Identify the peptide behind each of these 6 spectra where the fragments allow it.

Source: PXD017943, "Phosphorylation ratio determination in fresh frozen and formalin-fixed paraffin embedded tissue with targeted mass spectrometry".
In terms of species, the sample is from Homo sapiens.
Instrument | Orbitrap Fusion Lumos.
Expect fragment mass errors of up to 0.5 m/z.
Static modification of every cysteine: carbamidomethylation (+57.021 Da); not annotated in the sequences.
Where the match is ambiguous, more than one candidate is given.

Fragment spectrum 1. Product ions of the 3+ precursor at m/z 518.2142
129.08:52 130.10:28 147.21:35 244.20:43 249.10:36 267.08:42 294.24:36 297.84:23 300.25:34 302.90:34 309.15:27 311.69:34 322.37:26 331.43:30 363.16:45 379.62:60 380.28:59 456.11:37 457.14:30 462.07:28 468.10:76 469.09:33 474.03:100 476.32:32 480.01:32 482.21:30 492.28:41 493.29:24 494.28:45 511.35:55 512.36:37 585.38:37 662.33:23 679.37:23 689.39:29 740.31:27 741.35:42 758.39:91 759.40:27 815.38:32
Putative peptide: EHLNQGSS[Phospho]QETDK
Reliability: 65%
Not ruled out: EHLNQGS[Phospho]SQETDK, probability 30%
Positional isomers that this scan does not fully resolve.
Source protein: Secretogranin-2 (SCG2, P13521) | Observed mass: 1551.621 Da
Labelled peaks (best match):
ion	m/z
y1	147.21
b2-H2O	249.10
b2	267.08
b5++	311.69
y3	363.16
b3	380.28
b9-H3PO4++	482.21
y4	492.28
b4	494.28
b6-NH3	662.33
b6	679.37
y6-H3PO4	689.39

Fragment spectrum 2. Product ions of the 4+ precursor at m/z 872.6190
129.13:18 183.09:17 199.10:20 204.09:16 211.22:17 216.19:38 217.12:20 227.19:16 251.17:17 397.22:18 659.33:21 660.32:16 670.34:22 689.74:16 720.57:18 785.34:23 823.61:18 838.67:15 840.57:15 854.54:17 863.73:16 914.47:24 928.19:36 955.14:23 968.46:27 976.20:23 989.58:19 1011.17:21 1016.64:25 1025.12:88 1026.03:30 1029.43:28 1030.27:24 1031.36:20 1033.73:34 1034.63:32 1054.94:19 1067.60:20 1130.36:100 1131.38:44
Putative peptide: no reliable match
Observed mass: 3486.447 Da

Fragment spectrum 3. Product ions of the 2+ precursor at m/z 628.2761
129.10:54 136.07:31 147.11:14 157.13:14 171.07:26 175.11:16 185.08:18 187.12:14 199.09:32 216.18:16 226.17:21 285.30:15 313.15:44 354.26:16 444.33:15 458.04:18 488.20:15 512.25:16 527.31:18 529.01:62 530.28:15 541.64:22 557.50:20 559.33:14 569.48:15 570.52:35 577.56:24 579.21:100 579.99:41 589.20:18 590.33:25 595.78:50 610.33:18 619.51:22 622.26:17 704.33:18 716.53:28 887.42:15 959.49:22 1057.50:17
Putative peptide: TPSSEEIS[Phospho]PTK
Reliability: 80%
Not ruled out: TPSSEEISPT[Phospho]K, probability 20%
Positional isomers that this scan does not fully resolve.
Source protein: RalA-binding protein 1 (RALBP1, Q15311) | Observed mass: 1254.538 Da
Labelled peaks (best match):
ion	m/z
y1-H2O	129.10
y1	147.11
a2	171.07
b2	199.09
y5++	313.15
y4	512.25
y5-H3PO4	527.31
y10-H3PO4++ or y9++	529.01
precursor-H3PO4++	579.21
precursor-H2O++	619.51
y9-H3PO4	959.49
y9	1057.50

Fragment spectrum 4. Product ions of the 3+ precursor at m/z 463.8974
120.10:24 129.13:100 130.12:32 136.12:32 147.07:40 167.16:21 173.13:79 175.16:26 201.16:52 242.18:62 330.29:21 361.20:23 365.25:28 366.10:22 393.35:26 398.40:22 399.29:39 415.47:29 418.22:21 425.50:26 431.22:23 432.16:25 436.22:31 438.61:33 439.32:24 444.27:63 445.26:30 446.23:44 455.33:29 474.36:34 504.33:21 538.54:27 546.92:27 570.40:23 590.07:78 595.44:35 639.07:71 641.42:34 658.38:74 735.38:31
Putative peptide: LSLEAHAGS[Phospho]PSLK
Reliability: 98%
Modified residues: phosphorylation on S9 | Source protein: Kinase non-catalytic C-lobe domain-containing protein 1 (KNDC1, Q76NI1) | Observed mass: 1388.670 Da | Residues the ladder does not order: H6-S9, P10-L12
Labelled peaks:
ion	m/z
y1-H2O	129.13
y1	147.07
a2	173.13
b2	201.16
y2-H2O	242.18
y3-NH3	330.29
precursor-H3PO4+++	431.22
y8++	438.61
y4	444.27
y9++	474.36
y10++	538.54
y6-H3PO4	570.40
y11++	595.44
y12++	639.07

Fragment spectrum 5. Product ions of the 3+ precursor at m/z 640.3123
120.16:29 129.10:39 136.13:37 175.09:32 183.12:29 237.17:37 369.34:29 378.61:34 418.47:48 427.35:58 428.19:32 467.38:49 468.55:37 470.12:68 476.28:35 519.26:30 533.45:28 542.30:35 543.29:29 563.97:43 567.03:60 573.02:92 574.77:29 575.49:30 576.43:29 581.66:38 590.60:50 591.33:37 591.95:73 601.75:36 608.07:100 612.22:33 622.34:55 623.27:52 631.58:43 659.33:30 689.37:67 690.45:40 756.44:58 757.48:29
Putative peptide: VHAYFAPVT[Phospho]PPPSVGGSR
Reliability: 95%
Modified residues: phosphorylation on T9 | Source protein: F-box/LRR-repeat protein 20 (FBXL20, Q96IG2) | Observed mass: 1917.915 Da | Residues the ladder does not order: V1-H2, A3-A6, P7-T9, P12-S17
Labelled peaks:
ion	m/z
imm(F)	120.16
imm(Y)	136.13
y1	175.09
b2	237.17
y9++	427.35
b10-H3PO4++	533.45
y17-H3PO4+++	574.77
precursor-H3PO4+++	608.07
y7	659.33
b6	689.37
b6 13C	690.45
y8	756.44
y8 13C	757.48

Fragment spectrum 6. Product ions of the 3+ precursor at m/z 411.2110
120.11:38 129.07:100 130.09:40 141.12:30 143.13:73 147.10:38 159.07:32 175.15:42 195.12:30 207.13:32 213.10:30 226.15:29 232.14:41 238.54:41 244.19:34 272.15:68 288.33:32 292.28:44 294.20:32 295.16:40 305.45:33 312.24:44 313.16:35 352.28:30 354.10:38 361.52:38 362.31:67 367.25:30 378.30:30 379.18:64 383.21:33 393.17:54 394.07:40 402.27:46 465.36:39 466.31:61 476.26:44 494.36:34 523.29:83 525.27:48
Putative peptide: KKT[Phospho]LGTGSFGR
Reliability: 55%
Not ruled out: KKTLGT[Phospho]GSFGR, probability 40%
Positional isomers that this scan does not fully resolve.
Source protein: cAMP-dependent protein kinase catalytic subunit beta (PRKACB, P22694) | Observed mass: 1230.611 Da
Labelled peaks (best match):
ion	m/z
imm(F)	120.11
y1	175.15
y2	232.14
y3	379.18
y4	466.31
y5	523.29